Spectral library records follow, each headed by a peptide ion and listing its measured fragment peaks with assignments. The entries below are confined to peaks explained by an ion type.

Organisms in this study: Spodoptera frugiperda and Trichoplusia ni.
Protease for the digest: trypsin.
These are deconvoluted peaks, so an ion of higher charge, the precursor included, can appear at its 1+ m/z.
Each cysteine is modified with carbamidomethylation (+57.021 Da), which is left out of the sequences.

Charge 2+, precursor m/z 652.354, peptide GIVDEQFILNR
120.081 = 23 (immonium F) / 143.118 = 100 (a2) / 158.092 = 5 (y1-NH3) / 171.113 = 53 (b2) / 175.119 = 30 (y1) / 187.108 = 7 (internal VD-CO) / 199.181 = 8 (internal IL-CO) / 215.103 = 14 (internal VD) / 217.082 = 5 (internal DE-CO) / 227.176 = 4 (internal IL)
228.134 = 4 (internal LN) / 245.076 = 9 (internal DE) / 270.180 = 8 (b3) / 272.136 = 9 (y2-NH3) / 289.162 = 19 (y2) / 344.146 = 5 (internal VDE) / 373.136 = 10 (internal DEQ) / 385.217 = 9 (y3-NH3) / 402.246 = 34 (y3) / 515.330 = 28 (y4)
520.203 = 7 (internal DEQF) / 662.398 = 44 (y5) / 773.430 = 12 (y6-NH3) / 790.457 = 31 (y6) / 901.490 = 5 (y7-H2O) / 919.499 = 38 (y7) / 1017.506 = 10 (y8-NH3) / 1034.527 = 73 (y8) / 1133.595 = 35 (y9)
Chance of being right: 0.99

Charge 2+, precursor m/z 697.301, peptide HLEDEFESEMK
110.072 = 100 (immonium H) / 120.081 = 24 (immonium F) / 129.102 = 33 (y1-H2O) / 130.086 = 19 (y1-NH3) / 147.113 = 30 (y1) / 199.071 = 8 (internal ES-H2O) / 215.139 = 8 (internal LE-CO) / 217.082 = 10 (internal ES) / 223.155 = 48 (a2) / 243.134 = 8 (internal LE)
251.150 = 43 (b2) / 277.118 = 6 (internal EF) / 278.153 = 21 (y2) / 362.180 = 12 (b3-H2O) / 389.188 = 6 (y3-H2O) / 494.226 = 19 (y4) / 624.264 = 11 (b5) / 771.329 = 10 (b6) / 900.376 = 6 (b7) / 1143.459 = 15 (y9)
1256.533 = 7 (y10)
Chance of being right: 0.99

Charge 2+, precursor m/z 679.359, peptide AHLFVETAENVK
110.072 = 43 (immonium H) / 120.081 = 13 (immonium F) / 129.102 = 24 (y1-H2O) / 130.086 = 13 (y1-NH3) / 147.113 = 24 (y1) / 181.109 = 18 (a2) / 209.103 = 100 (b2) / 223.155 = 6 (internal HL-CO) / 244.095 = 4 (internal EN) / 246.181 = 9 (y2)
251.150 = 6 (internal HL) / 322.187 = 44 (b3) / 343.198 = 4 (y3-NH3) / 360.225 = 9 (y3) / 469.258 = 5 (b4) / 489.268 = 7 (y4) / 560.306 = 7 (y5) / 661.354 = 7 (y6) / 790.395 = 9 (y7) / 889.460 = 9 (y8)
998.492 = 5 (b9) / 1036.531 = 16 (y9) / 1149.620 = 13 (y10)
Chance of being right: 0.99

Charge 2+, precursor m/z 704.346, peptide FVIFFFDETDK
120.081 = 100 (immonium F) / 129.102 = 16 (y1-H2O) / 130.087 = 11 (y1-NH3) / 147.113 = 20 (y1) / 185.165 = 12 (internal VI-CO) / 213.159 = 2 (internal VI) / 217.081 = 2 (internal TD) / 219.149 = 59 (a2) / 233.165 = 13 (internal IF-CO) / 245.077 = 5 (internal DE)
247.144 = 40 (b2) / 261.160 = 9 (internal IF) / 262.140 = 6 (y2) / 267.149 = 26 (internal FF-CO) / 295.144 = 23 (internal FF) / 345.177 = 2 (y3-H2O) / 346.127 = 2 (internal DET) / 360.228 = 3 (b3) / 363.186 = 9 (y3) / 392.147 = 3 (internal FDE)
410.172 = 2 (internal FFD) / 474.216 = 3 (y4-H2O) / 492.231 = 7 (y4) / 589.240 = 2 (y5-H2O) / 607.255 = 9 (y5) / 754.326 = 9 (y6) / 901.393 = 20 (y7) / 1048.460 = 15 (y8) / 1161.549 = 7 (y9)
Chance of being right: 0.99